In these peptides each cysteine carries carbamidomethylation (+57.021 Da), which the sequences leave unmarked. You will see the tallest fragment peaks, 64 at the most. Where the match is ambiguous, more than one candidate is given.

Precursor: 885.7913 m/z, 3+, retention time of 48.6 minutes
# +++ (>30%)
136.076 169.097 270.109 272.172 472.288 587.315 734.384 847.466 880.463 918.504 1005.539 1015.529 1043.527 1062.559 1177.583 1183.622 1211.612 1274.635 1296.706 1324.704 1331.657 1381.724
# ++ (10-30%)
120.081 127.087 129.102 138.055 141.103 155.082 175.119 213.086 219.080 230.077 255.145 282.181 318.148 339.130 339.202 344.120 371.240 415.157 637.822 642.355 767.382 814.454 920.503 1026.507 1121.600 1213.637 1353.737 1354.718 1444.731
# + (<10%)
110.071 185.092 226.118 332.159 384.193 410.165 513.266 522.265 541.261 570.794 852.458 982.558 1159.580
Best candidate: NDNAPRVLYPALGPDGSALFDTVPR
Reliability: very high, 99%
PTMs: none
Formula: C118H183N33O37
Theoretical neutral mass: 2654.3453 Da
Precursor mass error: +2.6 ppm
Share of listed intensity explained: 89%
Precursor neutral mass: 2654.352 Da
Residues the ladder does not order: N1-D2, P5-V7
Ions assigned:
y_1 +R	175.119
y_2 +P	272.172
y_3 +V	371.240
y_4 +T	472.288
y_5 +D	587.315
y_6 +F	734.384
y_7 +L	847.466
y_8 +A	918.504
y_9 +S	1005.539
y_10 +G	1062.559
y_11 +D	1177.583
y_12 +P	1274.635
y_12²⁺	637.822
y_13 +G	1331.657
y_14 +L	1444.731
y_23²⁺	1213.637
b_2 +ND	230.077
b_3 +N	344.120
b_4 +A	415.157
b_7 +PRV	767.382
b_7²⁺	384.193
b_8 +L	880.463
b_9 +Y	1043.527
b_9²⁺	522.265
b_10²⁺ +P	570.794
b_11 +A	1211.612
b_12 +L	1324.704
b_13 +G	1381.724
y_2-NH3	255.145
y_11-H2O	1159.580
b_9-NH3	1026.507
b_9-H2O²⁺	513.266
a_9	1015.529
a_11	1183.622
a_12	1296.706
GP-CO internal	127.087
AP-CO internal	141.103
GP internal	155.082
AP internal	169.097
PD-CO internal	185.092
PD internal	213.086
GPD internal	270.109
PAL internal	282.181
YPA internal	332.159
PALG internal	339.202
PDGSAL internal	541.261
immonium F	120.081
immonium Y	136.076

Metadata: Sample details: run type: standard. The experiment used HCD for fragmentation. These are synthetic peptides, not a digest.